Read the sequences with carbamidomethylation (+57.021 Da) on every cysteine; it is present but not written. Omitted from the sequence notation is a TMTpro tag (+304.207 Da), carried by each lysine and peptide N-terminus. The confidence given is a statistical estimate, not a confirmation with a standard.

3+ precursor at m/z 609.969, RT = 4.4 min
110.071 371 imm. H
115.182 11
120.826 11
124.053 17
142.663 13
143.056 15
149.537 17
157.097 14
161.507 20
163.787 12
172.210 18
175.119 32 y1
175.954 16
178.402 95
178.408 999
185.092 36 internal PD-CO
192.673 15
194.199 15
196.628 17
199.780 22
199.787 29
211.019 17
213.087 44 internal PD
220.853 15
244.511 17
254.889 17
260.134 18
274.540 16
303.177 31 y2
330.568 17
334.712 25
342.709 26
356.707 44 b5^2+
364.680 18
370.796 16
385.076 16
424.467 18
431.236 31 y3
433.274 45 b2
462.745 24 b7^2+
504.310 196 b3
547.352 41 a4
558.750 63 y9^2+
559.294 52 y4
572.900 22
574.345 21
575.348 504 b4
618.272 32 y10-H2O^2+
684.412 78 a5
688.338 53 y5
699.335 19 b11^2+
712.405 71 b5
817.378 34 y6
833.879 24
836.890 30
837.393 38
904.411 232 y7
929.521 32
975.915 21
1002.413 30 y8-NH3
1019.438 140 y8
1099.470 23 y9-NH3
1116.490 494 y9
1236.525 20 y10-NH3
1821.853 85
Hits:
1. GAAAHPDSEEQQQR (almost certain, 99%)
Elemental formula: C68[13C]7H119N23[15N]2O28
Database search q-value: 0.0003
Organism: Homo sapiens
Measured neutral mass: 1826.885 Da
Residues whose order the peaks leave open: G1-A2

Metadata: Material from Homo sapiens was analysed. Digestion of the proteins employed trypsin. Instrument = Orbitrap Fusion Lumos; fragmentation = HCD.